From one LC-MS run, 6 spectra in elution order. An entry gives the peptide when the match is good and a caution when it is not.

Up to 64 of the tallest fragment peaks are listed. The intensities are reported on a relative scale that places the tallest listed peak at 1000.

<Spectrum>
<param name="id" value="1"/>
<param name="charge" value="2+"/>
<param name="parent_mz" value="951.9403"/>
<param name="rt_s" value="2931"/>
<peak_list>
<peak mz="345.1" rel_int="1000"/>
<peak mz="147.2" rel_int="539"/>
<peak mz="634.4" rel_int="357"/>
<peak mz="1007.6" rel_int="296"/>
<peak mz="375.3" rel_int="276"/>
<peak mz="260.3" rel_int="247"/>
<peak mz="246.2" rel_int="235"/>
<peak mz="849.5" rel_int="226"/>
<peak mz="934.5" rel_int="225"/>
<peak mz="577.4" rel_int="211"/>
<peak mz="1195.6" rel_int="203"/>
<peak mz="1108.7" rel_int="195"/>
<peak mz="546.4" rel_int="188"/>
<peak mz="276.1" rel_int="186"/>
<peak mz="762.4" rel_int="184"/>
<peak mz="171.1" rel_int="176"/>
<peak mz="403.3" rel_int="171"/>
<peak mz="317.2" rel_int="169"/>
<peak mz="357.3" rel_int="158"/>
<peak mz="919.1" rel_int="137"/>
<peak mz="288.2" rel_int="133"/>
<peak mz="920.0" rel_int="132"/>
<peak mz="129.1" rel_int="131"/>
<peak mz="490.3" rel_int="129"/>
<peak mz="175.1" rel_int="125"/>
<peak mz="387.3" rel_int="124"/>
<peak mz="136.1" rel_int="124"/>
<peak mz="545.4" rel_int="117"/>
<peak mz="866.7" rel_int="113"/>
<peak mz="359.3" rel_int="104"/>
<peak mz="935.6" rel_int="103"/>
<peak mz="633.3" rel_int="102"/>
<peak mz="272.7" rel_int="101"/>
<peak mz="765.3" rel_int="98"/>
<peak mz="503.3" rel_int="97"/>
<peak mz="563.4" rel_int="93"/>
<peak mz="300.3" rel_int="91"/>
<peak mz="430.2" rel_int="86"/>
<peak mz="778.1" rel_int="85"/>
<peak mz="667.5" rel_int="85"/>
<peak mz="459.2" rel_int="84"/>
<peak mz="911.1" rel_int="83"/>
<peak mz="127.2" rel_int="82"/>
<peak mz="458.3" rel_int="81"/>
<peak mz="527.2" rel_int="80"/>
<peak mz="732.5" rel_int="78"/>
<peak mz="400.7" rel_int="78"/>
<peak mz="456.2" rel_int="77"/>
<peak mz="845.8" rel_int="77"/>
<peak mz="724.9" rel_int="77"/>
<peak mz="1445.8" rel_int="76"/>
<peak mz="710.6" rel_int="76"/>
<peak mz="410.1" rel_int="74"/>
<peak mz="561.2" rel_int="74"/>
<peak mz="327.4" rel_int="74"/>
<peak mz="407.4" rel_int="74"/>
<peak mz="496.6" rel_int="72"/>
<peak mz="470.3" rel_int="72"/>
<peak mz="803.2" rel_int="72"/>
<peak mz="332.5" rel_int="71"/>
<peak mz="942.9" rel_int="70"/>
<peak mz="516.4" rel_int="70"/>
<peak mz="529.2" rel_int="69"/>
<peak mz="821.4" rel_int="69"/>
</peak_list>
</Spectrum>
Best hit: (+43.01)-VAMLSYSTGTSGAGSDVEK (45%)
Ions assigned: 129.1 y1-H2O; 136.1 immonium Y; 147.2 y1; 276.1 y2; 317.2 a3; 327.4 b3-H2O; 345.1 b3; 357.3 y3-H2O; 375.3 y3; 430.2 a4; 458.3 b4; 490.3 y4; 545.4 b5; 577.4 y5; 634.4 y6; 762.4 y8; 849.5 y9; 942.9 precursor-H2O^2; 1007.6 y11; 1108.7 y12; 1195.6 y13; 1445.8 y15

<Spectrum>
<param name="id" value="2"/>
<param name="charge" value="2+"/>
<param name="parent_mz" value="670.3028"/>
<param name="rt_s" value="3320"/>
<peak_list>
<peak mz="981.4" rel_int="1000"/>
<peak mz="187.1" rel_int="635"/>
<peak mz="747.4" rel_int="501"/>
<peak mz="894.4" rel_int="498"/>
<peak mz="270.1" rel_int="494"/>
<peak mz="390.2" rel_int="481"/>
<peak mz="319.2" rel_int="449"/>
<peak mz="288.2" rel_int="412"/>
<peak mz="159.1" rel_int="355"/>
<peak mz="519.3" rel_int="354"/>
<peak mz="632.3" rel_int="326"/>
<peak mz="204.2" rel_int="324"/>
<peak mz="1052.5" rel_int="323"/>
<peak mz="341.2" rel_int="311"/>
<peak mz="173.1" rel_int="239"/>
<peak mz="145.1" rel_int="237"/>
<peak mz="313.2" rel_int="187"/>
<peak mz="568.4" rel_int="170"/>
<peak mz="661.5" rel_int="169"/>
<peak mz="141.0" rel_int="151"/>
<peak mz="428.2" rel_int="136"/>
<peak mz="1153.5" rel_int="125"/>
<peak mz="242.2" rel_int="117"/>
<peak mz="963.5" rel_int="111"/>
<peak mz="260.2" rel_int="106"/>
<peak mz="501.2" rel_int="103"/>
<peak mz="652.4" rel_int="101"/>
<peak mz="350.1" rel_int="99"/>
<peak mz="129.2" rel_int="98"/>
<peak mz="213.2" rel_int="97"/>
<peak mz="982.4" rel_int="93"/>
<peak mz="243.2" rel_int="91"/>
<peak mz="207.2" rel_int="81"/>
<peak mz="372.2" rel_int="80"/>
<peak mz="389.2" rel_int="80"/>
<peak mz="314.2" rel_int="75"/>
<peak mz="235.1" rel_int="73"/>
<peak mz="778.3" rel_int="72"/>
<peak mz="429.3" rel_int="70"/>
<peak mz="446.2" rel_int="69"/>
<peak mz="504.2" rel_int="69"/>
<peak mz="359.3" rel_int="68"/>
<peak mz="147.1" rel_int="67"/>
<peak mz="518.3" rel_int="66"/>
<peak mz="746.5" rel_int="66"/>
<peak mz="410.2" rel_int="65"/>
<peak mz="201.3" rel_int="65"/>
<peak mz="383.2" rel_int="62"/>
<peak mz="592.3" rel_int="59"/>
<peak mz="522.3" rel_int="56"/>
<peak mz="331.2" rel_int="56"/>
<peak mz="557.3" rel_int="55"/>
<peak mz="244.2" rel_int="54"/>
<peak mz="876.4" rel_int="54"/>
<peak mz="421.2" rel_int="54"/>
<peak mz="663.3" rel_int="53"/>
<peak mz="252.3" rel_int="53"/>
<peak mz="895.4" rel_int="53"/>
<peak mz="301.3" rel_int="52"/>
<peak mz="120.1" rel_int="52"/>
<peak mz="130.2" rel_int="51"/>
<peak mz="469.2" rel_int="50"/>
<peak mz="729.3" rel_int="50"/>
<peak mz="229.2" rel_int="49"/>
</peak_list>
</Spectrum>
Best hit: GETASFDIEAN(+0.98)GK (98%)
Mods: deamidation on N11 | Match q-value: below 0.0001
Ions assigned: 120.1 immonium F; 129.2 y1-H2O; 147.1 y1; 159.1 a2; 187.1 b2; 204.2 y2; 260.2 a3; 270.1 b3-H2O; 288.2 b3; 301.3 y3-H2O; 319.2 y3; 331.2 a4; 341.2 b4-H2O; 359.3 b4; 372.2 y4-H2O; 390.2 y4; 428.2 b5-H2O; 446.2 b5; 501.2 y5-H2O; 519.3 y5; 568.4 y11-H2O^2; 632.3 y6; 661.5 precursor-H2O^2; 729.3 y7-H2O; 747.4 y7; 876.4 y8-H2O; 894.4 y8; 895.4 y8 M+1; 963.5 y9-H2O; 981.4 y9; 982.4 y9 M+1; 1052.5 y10; 1153.5 y11

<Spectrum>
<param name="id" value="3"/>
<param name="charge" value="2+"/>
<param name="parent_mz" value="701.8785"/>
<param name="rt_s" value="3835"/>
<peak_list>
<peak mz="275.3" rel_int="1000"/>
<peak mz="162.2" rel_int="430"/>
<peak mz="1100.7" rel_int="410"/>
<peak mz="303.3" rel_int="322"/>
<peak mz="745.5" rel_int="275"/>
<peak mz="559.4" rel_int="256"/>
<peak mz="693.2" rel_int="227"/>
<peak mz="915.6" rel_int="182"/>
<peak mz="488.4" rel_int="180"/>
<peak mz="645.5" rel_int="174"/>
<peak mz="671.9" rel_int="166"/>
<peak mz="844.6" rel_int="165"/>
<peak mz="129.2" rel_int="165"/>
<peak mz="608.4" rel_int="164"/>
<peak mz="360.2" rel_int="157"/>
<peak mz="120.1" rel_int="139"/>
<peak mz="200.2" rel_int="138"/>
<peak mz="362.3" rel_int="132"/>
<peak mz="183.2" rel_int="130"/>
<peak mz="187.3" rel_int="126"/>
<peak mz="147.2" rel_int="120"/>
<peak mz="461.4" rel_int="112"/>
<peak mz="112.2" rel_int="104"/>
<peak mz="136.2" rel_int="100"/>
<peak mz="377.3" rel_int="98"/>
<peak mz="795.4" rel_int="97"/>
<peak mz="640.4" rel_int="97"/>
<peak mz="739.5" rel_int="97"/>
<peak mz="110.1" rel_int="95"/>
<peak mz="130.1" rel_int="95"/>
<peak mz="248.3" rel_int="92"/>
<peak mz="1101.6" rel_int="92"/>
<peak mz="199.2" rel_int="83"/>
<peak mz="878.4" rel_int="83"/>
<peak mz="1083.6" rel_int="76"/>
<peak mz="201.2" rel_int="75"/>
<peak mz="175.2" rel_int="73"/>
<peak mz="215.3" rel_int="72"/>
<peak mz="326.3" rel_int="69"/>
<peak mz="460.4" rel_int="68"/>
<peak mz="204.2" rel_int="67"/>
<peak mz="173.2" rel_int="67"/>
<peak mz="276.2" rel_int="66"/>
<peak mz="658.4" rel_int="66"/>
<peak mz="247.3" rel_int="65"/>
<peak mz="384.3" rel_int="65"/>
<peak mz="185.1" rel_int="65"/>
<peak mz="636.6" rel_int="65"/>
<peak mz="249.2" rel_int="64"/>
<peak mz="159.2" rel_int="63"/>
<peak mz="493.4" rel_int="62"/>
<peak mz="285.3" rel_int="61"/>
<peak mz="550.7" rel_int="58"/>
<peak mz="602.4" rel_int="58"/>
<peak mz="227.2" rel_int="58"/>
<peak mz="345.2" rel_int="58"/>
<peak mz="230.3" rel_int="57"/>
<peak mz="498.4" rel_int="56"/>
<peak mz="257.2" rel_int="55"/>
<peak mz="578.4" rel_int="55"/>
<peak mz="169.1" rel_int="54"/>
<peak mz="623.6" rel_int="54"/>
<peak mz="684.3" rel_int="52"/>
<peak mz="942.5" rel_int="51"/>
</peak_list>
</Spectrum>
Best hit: (+26.02)-IYGQAVHFVNTK (65%)
Ions assigned: 110.1 immonium H; 112.2 a1; 120.1 immonium F; 129.2 y1-H2O; 136.2 immonium Y; 147.2 y1; 230.3 y2-H2O; 248.3 y2; 275.3 a2; 285.3 b2-H2O; 303.3 b2; 345.2 y3-NH3; 360.2 b3; 362.3 y3; 460.4 a4; 461.4 y4; 488.4 b4; 559.4 b5; 578.4 b10^2; 608.4 y5; 640.4 b6-H2O; 658.4 b6; 693.2 precursor-H2O^2; 745.5 y6; 795.4 b7; 844.6 y7; 915.6 y8; 942.5 b8; 1083.6 y10-NH3; 1100.7 y10; 1101.6 y10 M+1

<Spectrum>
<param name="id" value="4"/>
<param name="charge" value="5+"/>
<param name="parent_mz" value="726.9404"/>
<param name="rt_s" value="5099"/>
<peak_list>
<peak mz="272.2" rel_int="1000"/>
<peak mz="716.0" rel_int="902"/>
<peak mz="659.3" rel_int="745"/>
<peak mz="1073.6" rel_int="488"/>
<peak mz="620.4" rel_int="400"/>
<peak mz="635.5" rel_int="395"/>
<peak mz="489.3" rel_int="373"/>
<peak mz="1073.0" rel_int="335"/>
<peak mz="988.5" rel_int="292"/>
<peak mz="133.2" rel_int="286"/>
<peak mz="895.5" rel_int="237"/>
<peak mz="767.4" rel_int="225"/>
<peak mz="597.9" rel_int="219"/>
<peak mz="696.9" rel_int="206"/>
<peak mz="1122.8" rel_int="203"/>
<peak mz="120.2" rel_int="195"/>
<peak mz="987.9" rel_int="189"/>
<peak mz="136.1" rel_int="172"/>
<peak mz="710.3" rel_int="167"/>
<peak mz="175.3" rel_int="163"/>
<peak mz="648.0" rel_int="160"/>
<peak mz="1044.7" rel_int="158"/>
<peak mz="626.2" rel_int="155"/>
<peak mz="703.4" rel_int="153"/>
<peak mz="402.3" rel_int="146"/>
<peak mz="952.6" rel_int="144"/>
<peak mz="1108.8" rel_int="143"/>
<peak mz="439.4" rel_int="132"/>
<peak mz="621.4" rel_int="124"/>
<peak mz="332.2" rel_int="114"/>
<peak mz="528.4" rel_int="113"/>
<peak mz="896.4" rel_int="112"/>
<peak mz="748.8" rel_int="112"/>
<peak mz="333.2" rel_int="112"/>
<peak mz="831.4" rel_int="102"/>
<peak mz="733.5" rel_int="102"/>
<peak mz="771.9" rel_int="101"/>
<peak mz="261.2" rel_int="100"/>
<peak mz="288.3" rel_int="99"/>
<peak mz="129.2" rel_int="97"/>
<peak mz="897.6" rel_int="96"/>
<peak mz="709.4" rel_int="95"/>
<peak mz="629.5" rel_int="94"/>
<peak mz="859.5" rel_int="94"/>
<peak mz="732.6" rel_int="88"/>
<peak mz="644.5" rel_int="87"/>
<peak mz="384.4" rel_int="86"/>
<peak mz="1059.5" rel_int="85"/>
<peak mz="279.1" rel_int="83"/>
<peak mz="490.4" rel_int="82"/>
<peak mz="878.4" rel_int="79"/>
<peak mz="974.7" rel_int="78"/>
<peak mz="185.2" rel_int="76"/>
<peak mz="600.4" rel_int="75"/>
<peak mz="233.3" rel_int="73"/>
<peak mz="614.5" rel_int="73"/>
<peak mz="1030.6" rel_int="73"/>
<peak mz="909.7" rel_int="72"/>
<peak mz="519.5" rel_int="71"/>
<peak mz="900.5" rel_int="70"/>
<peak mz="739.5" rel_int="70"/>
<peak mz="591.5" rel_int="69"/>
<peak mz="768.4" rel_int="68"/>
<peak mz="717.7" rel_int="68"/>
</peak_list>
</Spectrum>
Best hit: VRDEFETFFHRPQTLALGVC(+57.02)N(+0.98)GC(+57.02)QM(+15.99)MSNLR (50%); else VRDEFETFFHRPQ(+0.98)TLALGVC(+57.02)NGC(+57.02)QM(+15.99)MSNLR (15%); else VRDEFETFFHRPQTLALGVC(+57.02)NGC(+57.02)Q(+0.98)M(+15.99)MSNLR (10%); else VRDEFETFFHRPQTLALGVC(+57.02)NGC(+57.02)QM(+15.99)MSNLR picked at isotope +1 (5%)
Ions assigned under the best match: 120.2 immonium F; 175.3 y1; 288.3 y2; 384.4 y6^2 or y3-H2O; 402.3 y3; 439.4 b7^2; 489.3 y4; 490.4 y4 M+1; 528.4 y8^2; 614.5 y10^2; 620.4 y5; 621.4 y5 M+1; 635.5 b15^3; 659.3 b16^3; 716.0 b18^3; 767.4 y6; 768.4 y6 M+1; 859.5 b7-H2O or b22^3; 878.4 y7-NH3; 895.5 y7; 896.4 y7 M+1; 952.6 b15^2 or y24^3; 1044.7 b17^2 or y26^3; 1073.0 b18^2; 1122.8 b19^2

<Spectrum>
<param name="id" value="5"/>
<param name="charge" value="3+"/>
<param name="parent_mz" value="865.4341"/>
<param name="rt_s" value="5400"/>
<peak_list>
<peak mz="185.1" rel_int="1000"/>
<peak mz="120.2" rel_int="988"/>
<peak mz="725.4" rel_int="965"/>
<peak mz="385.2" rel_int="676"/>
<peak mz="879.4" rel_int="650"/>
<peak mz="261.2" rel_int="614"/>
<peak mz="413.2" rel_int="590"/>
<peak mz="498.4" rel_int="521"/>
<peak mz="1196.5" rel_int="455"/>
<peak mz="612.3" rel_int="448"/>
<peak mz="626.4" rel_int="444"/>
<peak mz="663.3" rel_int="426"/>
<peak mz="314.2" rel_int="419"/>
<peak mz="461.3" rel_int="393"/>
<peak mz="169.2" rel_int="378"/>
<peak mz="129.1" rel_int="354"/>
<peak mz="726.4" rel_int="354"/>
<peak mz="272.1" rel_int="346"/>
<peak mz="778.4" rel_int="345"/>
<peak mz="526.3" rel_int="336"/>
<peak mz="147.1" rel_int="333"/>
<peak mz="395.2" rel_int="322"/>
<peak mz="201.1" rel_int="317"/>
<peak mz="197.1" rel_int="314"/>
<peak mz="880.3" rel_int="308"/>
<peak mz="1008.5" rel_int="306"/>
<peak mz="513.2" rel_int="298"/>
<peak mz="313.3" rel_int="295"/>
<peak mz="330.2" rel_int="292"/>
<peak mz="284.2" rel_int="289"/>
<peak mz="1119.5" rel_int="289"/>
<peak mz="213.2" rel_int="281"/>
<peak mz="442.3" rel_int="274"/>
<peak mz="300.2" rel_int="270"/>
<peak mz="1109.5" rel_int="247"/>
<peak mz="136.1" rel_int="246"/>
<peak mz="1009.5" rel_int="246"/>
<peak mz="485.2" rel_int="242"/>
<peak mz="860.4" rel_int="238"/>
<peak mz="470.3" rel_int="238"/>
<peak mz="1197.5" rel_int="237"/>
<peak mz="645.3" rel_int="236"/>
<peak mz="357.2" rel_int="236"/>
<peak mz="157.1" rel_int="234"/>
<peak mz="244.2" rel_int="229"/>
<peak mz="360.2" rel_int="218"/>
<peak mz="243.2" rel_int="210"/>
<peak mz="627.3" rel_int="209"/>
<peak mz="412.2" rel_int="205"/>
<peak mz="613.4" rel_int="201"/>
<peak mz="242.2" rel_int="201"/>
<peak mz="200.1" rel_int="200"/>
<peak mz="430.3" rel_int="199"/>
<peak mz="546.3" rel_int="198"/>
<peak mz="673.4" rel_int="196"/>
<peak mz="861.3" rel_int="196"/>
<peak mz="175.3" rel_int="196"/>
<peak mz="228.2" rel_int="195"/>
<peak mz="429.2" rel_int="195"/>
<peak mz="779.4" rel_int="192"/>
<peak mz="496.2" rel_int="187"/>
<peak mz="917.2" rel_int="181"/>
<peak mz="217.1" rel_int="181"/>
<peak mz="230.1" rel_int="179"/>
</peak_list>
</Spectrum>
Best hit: IAEALQVPVSELFSTETDSDTVNK picked at isotope +1 (99%)
Mods: none | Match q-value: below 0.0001
Ions assigned: 120.2 immonium F; 129.1 y1-H2O; 147.1 y1; 157.1 a2; 185.1 b2; 243.2 y2-H2O; 244.2 y2-NH3; 261.2 y2; 314.2 b3; 357.2 a4; 360.2 y3; 385.2 b4; 461.3 y4; 470.3 a5; 498.4 b5; 626.4 b6; 627.3 b6 M+1; 645.3 y6-H2O; 663.3 y6; 725.4 b7; 726.4 b7 M+1; 778.4 y7; 779.4 y7 M+1; 879.4 y8; 880.3 y8 M+1; 1008.5 y9; 1109.5 y10; 1196.5 y11; 1197.5 y11 M+1

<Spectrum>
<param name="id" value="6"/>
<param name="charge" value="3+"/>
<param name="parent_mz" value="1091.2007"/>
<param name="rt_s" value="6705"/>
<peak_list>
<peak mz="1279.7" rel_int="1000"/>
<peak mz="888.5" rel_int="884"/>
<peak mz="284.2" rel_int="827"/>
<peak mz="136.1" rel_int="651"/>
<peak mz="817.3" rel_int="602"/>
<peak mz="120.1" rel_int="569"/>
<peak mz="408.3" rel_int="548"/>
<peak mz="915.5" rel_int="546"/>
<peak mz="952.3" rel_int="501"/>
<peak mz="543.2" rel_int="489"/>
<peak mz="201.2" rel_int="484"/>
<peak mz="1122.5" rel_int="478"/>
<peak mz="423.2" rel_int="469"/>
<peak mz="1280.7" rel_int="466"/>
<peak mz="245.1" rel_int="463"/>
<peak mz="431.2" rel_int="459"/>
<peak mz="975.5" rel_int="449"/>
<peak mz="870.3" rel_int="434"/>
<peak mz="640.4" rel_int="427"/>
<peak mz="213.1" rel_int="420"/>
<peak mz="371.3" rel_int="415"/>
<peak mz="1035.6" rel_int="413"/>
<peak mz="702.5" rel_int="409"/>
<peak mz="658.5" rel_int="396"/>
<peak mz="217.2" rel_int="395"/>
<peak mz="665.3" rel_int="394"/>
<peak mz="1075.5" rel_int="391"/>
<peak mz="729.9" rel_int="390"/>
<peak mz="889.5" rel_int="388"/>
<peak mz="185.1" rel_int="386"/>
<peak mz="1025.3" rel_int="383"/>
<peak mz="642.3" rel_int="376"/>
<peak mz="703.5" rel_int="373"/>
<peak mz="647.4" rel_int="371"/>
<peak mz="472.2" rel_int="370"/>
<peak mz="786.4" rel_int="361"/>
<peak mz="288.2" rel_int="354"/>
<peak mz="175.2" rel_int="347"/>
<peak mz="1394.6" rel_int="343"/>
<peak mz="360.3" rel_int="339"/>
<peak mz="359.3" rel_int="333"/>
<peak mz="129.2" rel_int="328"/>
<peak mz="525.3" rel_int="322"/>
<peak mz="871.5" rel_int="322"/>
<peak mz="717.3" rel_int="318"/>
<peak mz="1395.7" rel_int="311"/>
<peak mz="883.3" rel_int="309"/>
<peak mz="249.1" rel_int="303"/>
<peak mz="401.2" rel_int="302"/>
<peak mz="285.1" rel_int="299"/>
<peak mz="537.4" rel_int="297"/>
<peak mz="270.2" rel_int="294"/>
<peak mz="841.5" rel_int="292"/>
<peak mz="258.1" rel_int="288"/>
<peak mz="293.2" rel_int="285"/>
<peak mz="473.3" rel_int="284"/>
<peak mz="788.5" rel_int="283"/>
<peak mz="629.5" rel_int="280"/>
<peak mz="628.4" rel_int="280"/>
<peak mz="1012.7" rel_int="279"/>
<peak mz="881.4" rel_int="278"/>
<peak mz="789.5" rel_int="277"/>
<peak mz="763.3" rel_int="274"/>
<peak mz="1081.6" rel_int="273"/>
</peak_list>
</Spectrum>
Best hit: VTLSPAQWATMITSFGM(+15.99)SDGVPC(+57.02)TIN(+0.98)SLIR picked at isotope +1 (30%)
Ions assigned: 120.1 immonium F; 175.2 y1; 201.2 b2; 270.2 y2-H2O; 288.2 y2; 401.2 y3 or b4; 817.3 y7

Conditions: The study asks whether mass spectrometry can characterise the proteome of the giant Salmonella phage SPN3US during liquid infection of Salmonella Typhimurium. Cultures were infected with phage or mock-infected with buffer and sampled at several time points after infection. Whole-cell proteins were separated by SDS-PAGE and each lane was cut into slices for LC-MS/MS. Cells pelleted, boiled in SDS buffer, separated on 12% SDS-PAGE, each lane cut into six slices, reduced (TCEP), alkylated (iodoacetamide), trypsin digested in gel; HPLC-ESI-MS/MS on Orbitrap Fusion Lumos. Recorded for this sample: organism: Salmonella enterica serovar Typhimurium; material: cells; medium: M9CA medium with glucose. Peptides were generated by digestion with trypsin. The measurements were made on Orbitrap Fusion Lumos. Fragments were measured at unit resolution, so match them within 0.5 m/z.